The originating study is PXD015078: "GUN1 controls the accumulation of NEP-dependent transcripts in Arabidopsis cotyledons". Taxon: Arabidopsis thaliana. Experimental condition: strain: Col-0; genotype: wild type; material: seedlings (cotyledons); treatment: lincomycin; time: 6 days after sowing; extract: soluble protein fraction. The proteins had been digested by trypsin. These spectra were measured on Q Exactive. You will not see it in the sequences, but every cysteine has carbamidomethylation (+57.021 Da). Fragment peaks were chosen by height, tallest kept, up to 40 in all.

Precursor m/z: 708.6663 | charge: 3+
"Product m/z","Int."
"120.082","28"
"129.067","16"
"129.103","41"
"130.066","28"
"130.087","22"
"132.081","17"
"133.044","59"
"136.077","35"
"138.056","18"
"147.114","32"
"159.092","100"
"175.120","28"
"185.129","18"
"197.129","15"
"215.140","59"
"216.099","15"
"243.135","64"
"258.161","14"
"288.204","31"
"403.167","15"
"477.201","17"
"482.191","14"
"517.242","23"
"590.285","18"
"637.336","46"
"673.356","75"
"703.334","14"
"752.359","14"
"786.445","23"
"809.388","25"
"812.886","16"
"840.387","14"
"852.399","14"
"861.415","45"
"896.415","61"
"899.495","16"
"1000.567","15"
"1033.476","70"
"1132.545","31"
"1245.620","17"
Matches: {"IECPSYELVHSGN[Deamidated]GYEIR": "near certain, 99%"}
Modified residues: deamidation on N13; Calculated monoisotopic mass: 2122.9630 Da; Precursor error: +6.6 ppm; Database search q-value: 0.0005; Protein: (thale cress) hypothetical protein (AXX17_At1g17890, A0A178W6J0); Location: 45-62; Stretches of unproven order: I1-E2, S5-E7, G14-E16
Assignments: 175.12 y1 +R, 288.20 y2 +I, 637.34 y5 +GYE, 752.36 y6 +N[Deamidated], 809.39 y7 +G, 896.42 y8 +S, 1033.48 y9 +H, 517.24 y9^2, 1132.55 y10 +V, 1245.62 y11 +L, 812.89 y14^2 +SYE, 861.42 y15^2 +P, 243.14 b2 +IE, 403.17 b3 +C, 215.14 a2, 477.20 internal-PSYE, 590.29 internal-PSYEL, 133.04 immonium C(cam), 136.08 immonium Y